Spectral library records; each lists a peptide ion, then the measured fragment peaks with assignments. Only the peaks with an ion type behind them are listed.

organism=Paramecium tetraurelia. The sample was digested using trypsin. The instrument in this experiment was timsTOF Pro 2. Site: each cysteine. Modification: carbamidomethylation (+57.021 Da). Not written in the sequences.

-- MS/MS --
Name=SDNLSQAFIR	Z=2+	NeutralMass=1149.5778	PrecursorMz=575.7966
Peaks
84.045(40) "Imm-Q-NH3"
86.097(582) "Imm-L/I"
87.056(271) "Imm-N"
120.081(124) "Imm-F"
173.128(32) "internal-LS-CO"
175.071(53) "a2"
175.118(112) "y1"
201.123(46) "internal-LS"
203.066(107) "b2"
317.107(180) "b3"
435.269(52) "y3"
506.305(133) "y4"
634.365(229) "y5"
721.393(999) "y6"
834.487(83) "y7"
948.525(86) "y8"
Estimated confidence: firm, 99%

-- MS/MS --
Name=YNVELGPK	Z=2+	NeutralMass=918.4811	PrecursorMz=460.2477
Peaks
70.066(354) "Imm-P"
72.081(158) "Imm-V"
84.081(60) "Imm-K-NH3"
86.097(344) "Imm-L/I"
129.102(149) "y1-H2O"
136.075(999) "Imm-Y"
147.112(124) "y1"
226.153(34) "y2-H2O"
244.164(132) "y2"
278.113(163) "b2"
301.185(163) "y3"
414.269(186) "y4"
543.310(204) "y5"
642.383(372) "y6"
739.392(66) "y7-NH3"
756.420(195) "y7"
Estimated confidence: firm, 99%

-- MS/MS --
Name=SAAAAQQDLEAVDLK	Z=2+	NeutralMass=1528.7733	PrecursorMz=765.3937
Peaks
130.086(77) "y1-NH3"
143.081(102) "internal-AA"
147.112(153) "y1"
159.076(508) "b2"
230.112(918) "b3"
260.195(399) "y2"
283.138(87) "b4-H2O"
286.137(83) "internal-AVD"
301.149(453) "b4"
372.186(194) "b5"
375.222(200) "y3"
545.328(148) "y5"
674.363(156) "y6"
787.443(201) "y7"
902.469(468) "y8"
1013.510(208) "y9-NH3"
1030.524(546) "y9"
1141.556(292) "y10-NH3"
1229.629(999) "y11"
Estimated confidence: firm, 99%